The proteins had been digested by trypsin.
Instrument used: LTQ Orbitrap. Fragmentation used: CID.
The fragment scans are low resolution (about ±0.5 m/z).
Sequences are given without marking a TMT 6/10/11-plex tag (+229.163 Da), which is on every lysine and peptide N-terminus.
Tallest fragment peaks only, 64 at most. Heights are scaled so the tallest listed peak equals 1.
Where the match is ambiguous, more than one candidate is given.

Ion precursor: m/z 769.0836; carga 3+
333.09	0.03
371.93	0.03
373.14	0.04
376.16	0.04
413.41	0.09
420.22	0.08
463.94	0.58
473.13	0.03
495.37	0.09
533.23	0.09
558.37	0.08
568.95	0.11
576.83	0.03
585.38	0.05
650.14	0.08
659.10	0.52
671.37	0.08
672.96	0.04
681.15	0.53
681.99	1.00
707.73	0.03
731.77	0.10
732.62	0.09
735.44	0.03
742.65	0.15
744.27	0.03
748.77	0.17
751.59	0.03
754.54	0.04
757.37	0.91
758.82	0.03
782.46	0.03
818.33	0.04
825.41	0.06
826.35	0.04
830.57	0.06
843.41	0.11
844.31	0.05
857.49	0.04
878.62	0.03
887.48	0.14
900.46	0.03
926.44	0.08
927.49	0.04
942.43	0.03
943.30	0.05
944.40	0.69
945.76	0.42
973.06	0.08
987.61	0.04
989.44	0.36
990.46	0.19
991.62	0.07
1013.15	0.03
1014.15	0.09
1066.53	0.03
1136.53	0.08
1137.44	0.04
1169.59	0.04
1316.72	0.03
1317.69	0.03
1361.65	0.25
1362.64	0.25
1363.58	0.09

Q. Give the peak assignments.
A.
m/z 944.40: b7
m/z 681.15: y12^2
m/z 659.10: b10^2
m/z 989.44: y9
m/z 1361.65: y12
m/z 1362.64: y12 isotope
m/z 990.46: y9 isotope
m/z 887.48: b14^2
m/z 568.95: y10^2
m/z 843.41: b6
m/z 731.77: y13^2
m/z 533.23: y5
m/z 495.37: y9^2
m/z 926.44: b7-H2O
m/z 558.37: b3
m/z 1136.53: y10
m/z 671.37: b4
m/z 420.22: y4
m/z 830.57: b13^2
m/z 825.41: b6-H2O
m/z 585.38: b9^2
m/z 844.31: b6 isotope
m/z 1137.44: y10 isotope
m/z 1169.59: b9
m/z 782.46: y14^2
m/z 1316.72: b10
m/z 333.09: y3
m/z 1317.69: b10 isotope

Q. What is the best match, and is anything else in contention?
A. VTQIATTPQFPDMILSASR (0.99)

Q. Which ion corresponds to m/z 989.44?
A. At m/z 989.44 the ion is y9, which denotes the last 9 residues (PDMILSASR), charge 1+.

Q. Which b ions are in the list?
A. b3, b4, b6, b7, b9, b10, b13 and b14.

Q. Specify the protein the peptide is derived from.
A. Small ribosomal subunit protein RACK1 (RACK1, P63244), residues 18 to 36.